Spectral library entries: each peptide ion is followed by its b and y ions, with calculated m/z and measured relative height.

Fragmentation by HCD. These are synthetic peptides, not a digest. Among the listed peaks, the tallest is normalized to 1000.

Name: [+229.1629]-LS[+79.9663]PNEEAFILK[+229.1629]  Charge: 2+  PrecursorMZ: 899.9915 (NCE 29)
[343.254,260] [b1]
[376.276,430] [y1]
[489.360,260] [y2]
[510.253,500] [b2]
[602.444,170] [y3]
[749.512,130] [y4]
[820.549,170] [y5]
[949.592,140] [y6]
[979.434,60] [b6]
[1078.635,80] [y7]
[1197.539,80] [b8]
[1289.730,1000] [y9]
[1310.623,60] [b9]
[1423.707,90] [b10]

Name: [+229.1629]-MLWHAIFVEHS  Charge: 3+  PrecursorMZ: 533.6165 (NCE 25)
[106.050,30] [y1]
[243.109,210] [y2]
[366.190,30] [y6^2+]
[372.151,40] [y3]
[399.220,1000] [b4^2+]
[434.739,800] [b5^2+]
[470.238,90] [y8^2+]
[471.220,70] [y4]
[474.295,60] [b2]
[491.281,390] [b6^2+]
[564.815,210] [b7^2+]
[614.349,160] [b8^2+]
[618.288,270] [y5]
[660.374,190] [b3]
[678.870,450] [b9^2+]
[731.372,300] [y6]
[802.409,320] [y7]

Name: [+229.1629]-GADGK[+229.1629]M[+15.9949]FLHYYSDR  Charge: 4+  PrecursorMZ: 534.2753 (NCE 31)
[120.081,222] [Imm-F]
[175.119,389] [y1]
[377.178,139] [y3]
[420.685,389] [y6^2+]
[444.271,361] [b5^2+]
[473.256,194] [b3]
[477.227,28] [y7^2+]
[477.932,389] [b9^3+]
[517.789,556] [b6^2+]
[530.277,167] [b4]
[540.241,611] [y4]
[554.615,167] [y11^3+]
[586.641,56] [b11^3+]
[591.323,528] [b7^2+]
[616.636,222] [y13^3+]
[647.865,694] [b8^2+]
[653.994,222] [b13^3+]
[703.305,1000] [y5]
[716.395,83] [b9^2+]
[840.363,500] [y6]
[953.448,28] [y7]

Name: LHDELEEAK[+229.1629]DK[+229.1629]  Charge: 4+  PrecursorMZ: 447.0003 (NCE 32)
[246.155,40] [y2^2+]
[251.150,220] [b2]
[366.177,170] [b3]
[376.276,480] [y1]
[424.784,710] [y3^2+]
[460.302,780] [y4^2+]
[491.303,370] [y2]
[495.220,560] [b4]
[524.824,1000] [y5^2+]
[589.345,250] [y6^2+]
[608.304,340] [b5]
[737.346,190] [b6]
[866.389,90] [b7]

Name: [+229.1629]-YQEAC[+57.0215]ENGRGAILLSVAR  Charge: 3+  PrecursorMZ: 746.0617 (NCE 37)
[175.119,1000] [y1]
[246.156,120] [y2]
[345.224,90] [y3]
[393.234,310] [b1]
[432.257,200] [y4]
[521.292,240] [b2]
[528.338,60] [y10^2+]
[545.341,240] [y5]
[556.849,80] [y11^2+]
[613.870,490] [y12^2+]
[650.335,440] [b3]
[658.425,310] [y6]
[669.309,150] [b9^2+]
[678.391,70] [y13^2+]
[697.820,70] [b10^2+]
[721.372,370] [b4]
[733.338,290] [b11^2+]
[758.407,100] [y14^2+]
[771.509,200] [y7]
[789.880,570] [b12^2+]
[793.925,430] [y15^2+]
[842.546,110] [y8]
[846.422,610] [b13^2+]
[858.446,130] [y16^2+]
[881.402,190] [b5]
[899.567,520] [y9]
[902.964,330] [b14^2+]
[922.476,280] [y17^2+]
[946.480,480] [b15^2+]
[996.015,130] [b16^2+]
[1010.445,180] [b6]
[1031.533,320] [b17^2+]

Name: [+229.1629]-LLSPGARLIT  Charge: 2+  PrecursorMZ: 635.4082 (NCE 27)
[233.150,40] [y2]
[343.254,360] [b1]
[456.338,230] [b2]
[462.795,300] [b7^2+]
[502.335,10] [y4]
[519.337,180] [b8^2+]
[543.370,290] [b3]
[575.879,1000] [b9^2+]
[697.445,20] [b5]
[727.446,130] [y7]
[768.482,20] [b6]
[814.478,140] [y8]
[927.562,210] [y9]

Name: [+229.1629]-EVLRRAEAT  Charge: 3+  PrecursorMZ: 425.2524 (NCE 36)
[120.066,812] [y1]
[191.103,94] [y2]
[359.213,719] [b1]
[364.237,188] [b4^2+]
[442.287,94] [b5^2+]
[458.281,1000] [b2]
[477.806,94] [b6^2+]
[542.327,250] [b7^2+]
[547.283,94] [y5]
[571.365,219] [b3]
[577.846,62] [b8^2+]
[727.466,62] [b4]

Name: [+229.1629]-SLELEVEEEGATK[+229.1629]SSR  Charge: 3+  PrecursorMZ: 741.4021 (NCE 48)
[175.119,310] [y1]
[262.151,70] [y2]
[317.202,550] [b1]
[349.183,90] [y3]
[353.724,20] [y4^2+]
[430.286,350] [b2]
[439.766,10] [y6^2+]
[468.277,70] [y7^2+]
[532.799,20] [y8^2+]
[559.329,1000] [b3]
[672.413,360] [b4]
[706.441,20] [y4]
[801.456,430] [b5]
[807.489,20] [y5]
[878.526,20] [y6]
[900.524,70] [b6]
[935.547,60] [y7]
[1029.567,40] [b7]
[1064.590,30] [y8]
[1158.609,20] [b8]
[1193.632,20] [y9]
[1322.675,30] [y10]
[1421.743,10] [y11]

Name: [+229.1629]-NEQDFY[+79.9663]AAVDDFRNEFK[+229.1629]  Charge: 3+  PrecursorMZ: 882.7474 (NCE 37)
[344.213,210] [b1]
[376.276,340] [y1]
[461.769,50] [y5^2+]
[473.256,190] [b2]
[523.344,200] [y2]
[535.303,1000] [y6^2+]
[592.817,250] [y7^2+]
[601.314,140] [b3]
[650.330,70] [y8^2+]
[652.387,70] [y3]
[699.864,20] [y9^2+]
[716.341,410] [b4]
[735.383,30] [y10^2+]
[766.430,140] [y4]
[770.901,30] [y11^2+]
[863.410,170] [b5]
[940.906,20] [b13^2+]
[965.951,60] [y13^2+]
[1023.464,30] [y14^2+]
[1069.599,50] [y6]
[1106.439,70] [b6]
[1177.476,50] [b7]
[1248.514,50] [b8]
[1347.582,20] [b9]
[1462.609,40] [b10]
[1577.636,30] [b11]